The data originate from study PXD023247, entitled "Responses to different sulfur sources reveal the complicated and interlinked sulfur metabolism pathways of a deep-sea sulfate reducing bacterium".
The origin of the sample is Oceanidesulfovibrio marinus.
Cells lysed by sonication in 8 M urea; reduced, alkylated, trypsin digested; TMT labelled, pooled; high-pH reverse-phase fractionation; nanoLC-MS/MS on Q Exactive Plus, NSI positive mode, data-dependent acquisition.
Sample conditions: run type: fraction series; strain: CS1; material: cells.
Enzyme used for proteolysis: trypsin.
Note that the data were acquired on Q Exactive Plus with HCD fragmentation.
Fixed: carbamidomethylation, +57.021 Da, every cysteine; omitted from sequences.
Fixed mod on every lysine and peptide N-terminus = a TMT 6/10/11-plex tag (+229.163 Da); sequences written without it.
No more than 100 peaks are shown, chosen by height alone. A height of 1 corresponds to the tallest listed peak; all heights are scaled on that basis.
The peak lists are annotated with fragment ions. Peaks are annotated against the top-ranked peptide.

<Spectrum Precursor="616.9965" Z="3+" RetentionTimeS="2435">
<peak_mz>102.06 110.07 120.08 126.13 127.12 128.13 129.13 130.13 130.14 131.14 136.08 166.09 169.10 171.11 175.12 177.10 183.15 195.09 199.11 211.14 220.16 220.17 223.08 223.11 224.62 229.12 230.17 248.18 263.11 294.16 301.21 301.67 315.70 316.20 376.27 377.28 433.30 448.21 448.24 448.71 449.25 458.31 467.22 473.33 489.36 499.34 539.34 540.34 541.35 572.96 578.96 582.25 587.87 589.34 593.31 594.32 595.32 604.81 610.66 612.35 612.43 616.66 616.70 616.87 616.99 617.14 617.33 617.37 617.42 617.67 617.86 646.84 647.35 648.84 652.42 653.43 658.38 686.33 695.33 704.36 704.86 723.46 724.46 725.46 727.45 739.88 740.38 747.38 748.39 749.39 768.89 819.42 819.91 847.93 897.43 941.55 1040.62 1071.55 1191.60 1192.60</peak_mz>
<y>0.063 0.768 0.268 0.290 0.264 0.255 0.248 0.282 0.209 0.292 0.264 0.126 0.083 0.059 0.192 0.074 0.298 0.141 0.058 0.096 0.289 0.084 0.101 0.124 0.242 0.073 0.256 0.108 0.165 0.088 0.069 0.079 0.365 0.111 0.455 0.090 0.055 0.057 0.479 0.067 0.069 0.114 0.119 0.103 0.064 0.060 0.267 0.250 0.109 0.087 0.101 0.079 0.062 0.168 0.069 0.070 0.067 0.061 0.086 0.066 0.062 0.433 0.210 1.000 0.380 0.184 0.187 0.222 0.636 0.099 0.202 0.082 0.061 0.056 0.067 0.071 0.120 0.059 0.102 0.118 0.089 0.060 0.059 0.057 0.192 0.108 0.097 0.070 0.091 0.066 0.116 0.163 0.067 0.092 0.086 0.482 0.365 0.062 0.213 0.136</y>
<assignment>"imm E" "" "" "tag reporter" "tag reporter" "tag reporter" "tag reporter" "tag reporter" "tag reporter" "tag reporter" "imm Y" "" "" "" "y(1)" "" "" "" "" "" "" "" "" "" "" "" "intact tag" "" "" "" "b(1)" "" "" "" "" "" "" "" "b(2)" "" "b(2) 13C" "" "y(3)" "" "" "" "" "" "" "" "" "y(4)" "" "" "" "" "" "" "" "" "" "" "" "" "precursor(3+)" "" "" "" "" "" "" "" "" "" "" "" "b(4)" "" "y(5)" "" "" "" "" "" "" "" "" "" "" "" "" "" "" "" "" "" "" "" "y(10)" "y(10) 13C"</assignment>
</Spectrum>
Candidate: AM[+15.9949]PIPASQILDYER (90%)
Modifications: oxidation on M2
Elemental formula: C79[13C]4H134N19[15N]O25S
Calculated monoisotopic mass: 1847.9654 Da
Explained intensity: 26%
Backbone bonds with an ion: 7 of 13
Observed mass: 1847.968 Da
Likely co-fragmented peptide: EFSPGM[+15.9949]VEAIYK (3+), giving y(1) 376.27, y(2) 539.34, b(3) 593.31, y(3) 652.42, y(4) 723.46, b(5) 747.38